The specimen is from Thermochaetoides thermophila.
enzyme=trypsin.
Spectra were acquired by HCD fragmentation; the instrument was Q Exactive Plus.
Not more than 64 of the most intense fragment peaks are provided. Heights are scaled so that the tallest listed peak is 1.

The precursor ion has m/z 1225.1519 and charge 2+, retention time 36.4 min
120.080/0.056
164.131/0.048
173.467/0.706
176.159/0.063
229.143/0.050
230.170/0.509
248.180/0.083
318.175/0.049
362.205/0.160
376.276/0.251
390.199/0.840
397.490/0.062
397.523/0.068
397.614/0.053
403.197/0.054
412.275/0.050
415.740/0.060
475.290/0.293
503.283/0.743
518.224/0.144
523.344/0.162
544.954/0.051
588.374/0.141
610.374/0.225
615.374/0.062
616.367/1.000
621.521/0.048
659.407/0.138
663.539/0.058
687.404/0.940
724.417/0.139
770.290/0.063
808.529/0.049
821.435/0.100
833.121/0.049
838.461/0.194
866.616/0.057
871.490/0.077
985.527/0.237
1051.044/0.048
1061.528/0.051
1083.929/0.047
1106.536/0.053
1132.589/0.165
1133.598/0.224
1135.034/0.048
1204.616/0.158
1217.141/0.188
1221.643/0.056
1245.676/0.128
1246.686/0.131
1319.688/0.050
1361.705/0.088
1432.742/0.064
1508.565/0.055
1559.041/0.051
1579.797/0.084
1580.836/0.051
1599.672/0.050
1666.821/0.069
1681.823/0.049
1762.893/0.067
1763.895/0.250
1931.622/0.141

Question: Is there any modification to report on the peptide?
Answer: Yes, the peptide is modified: a TMT 6/10/11-plex tag on the N-terminus, carbamidomethylation on C1 and a TMT 6/10/11-plex tag on K17.

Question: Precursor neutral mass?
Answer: Mass (neutral) 2448.289 Da, computed as (m/z − 1.00728) × 2.

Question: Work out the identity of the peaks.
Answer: 376.276 (y1+ +K(tmt)), 523.344 (y2+ +F), 610.374 (y3+ +S), 724.417 (y4+ +N), 838.461 (y5+ +N), 985.527 (y6+ +F), 1132.589 (y7+ +F), 1245.676 (y8+ +I), 1762.893 (y13+), 390.199 (b1+ +(tmt)-C(cam)), 503.283 (b2+ +I), 616.367 (b3+ +I), 687.404 (b4+ +A), 871.490 (b6+ +PS), 1204.616 (b9+ +FAD), 821.435 (y5-NH3+), 362.205 (a1+), 475.290 (a2+), 588.374 (a3+), 659.407 (a4+), 403.197 (int(APSF)), 518.224 (int(PSFAD)), 120.080 (imm F), 230.170 (cleaved tag), 1133.598 (y7+ iso1), 1246.686 (y8+ iso1)

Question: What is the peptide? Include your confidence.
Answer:
1. (tmt)-C(cam)IIAPSFADIFFNNSFK(tmt): high